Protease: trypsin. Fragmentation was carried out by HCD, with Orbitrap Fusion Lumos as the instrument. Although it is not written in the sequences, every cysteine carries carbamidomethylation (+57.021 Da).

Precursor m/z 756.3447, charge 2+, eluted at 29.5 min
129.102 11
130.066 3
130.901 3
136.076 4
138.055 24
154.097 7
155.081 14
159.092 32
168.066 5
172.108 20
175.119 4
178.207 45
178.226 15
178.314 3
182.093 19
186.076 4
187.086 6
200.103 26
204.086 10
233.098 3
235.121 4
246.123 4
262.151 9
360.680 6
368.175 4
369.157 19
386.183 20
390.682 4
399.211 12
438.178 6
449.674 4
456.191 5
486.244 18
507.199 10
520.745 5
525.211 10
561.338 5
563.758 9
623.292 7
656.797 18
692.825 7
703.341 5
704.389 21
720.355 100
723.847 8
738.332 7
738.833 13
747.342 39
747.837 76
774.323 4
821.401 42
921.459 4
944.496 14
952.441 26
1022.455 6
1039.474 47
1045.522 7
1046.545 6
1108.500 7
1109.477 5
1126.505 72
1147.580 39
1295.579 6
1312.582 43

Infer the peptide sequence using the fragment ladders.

The precursor has m/z 756.3447 and charge 2+, which gives a neutral mass of 1510.675 Da.

From a start of water plus a proton (19.018), the y ions read from the C-terminal end:
y1 175.119: +156.101 = R
y2 262.151: +87.032 = S
y3 399.211: +137.060 = H
y4 486.244: +87.033 = S
y6 720.355: +234.111 = a gap consistent with A + Y, or F + S, or H + P
y7 821.401: +101.046 = T
y8 952.441: +131.040 = M
y9 1039.474: +87.033 = S
y10 1126.505: +87.031 = S
y11 1312.582: +186.077 = W
What remains between the final y ion and the whole peptide (MH+)? 199.10 = a gap consistent with A + Q

b fragments, read from the N-terminus, starting with one proton (1.007):
b2 200.103: +199.096 = a gap consistent with A + Q
b3 386.183: +186.080 = W

Sequence with mass gaps: [199.096 Da]WSSMT[234.111 Da]SHSR.

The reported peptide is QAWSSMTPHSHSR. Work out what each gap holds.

The gap of 199.096 is QA, calculated 199.096.
The gap of 234.111 is PH, calculated 234.112.
Whole peptide: calculated 1510.674 Da, measured 1510.675.

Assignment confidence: almost certain
Peak labels:
720.355: y6
747.837: parent-17^2
1126.505: y10
1039.474: y9
1312.582: y11
821.401: y7
747.342: parent-18^2
159.092: W immonium
200.103: b2
952.441: y8
386.183: b3
172.108: a2
182.093: b2-18
369.157: b3-17
486.244: y4
656.797: y11^2
399.211: y3
262.151: y2
563.758: y10^2
1108.500: y10-18
360.680: y6^2
1022.455: y9-17
456.191: b4-17
1109.477: y10-17
774.323: b7-18
175.119: y1
235.121: int PH
368.175: b3-18
233.098: int MT